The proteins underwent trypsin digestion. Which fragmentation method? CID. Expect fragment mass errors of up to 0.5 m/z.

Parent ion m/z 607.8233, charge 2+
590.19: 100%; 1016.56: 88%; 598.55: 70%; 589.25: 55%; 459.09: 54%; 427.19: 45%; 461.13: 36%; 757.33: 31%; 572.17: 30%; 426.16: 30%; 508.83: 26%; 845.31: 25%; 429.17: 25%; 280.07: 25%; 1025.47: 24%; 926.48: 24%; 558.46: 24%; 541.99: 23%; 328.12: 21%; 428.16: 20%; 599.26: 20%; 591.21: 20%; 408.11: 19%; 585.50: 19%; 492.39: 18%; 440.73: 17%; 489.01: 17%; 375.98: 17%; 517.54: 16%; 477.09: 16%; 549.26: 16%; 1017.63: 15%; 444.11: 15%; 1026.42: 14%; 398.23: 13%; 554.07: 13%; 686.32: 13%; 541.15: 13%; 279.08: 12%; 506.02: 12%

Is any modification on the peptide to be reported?
No, there is none to report.

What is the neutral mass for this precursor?
The expression (m/z − 1.00728) × 2 evaluates to 1213.632 Da.

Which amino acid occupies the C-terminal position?
N, that is, asparagine.

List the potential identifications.
VVGNDKALEVGN - confident

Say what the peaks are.
508.83 is y10 2+ | 541.99 is b11 2+ | 558.46 is y11 2+ | 598.55 is parent-H2O 2+ | 845.31 is y8 | 926.48 is b9 | 1016.56 is y10 | 1017.63 is y10 iso1 | 1025.47 is b10 | 1026.42 is b10 iso1

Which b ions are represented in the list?
b9, b10 and b11.

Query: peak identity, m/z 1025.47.
The peak at m/z 1025.47 belongs to b10, i.e. the first 10 residues (VVGNDKALEV), charge 1+.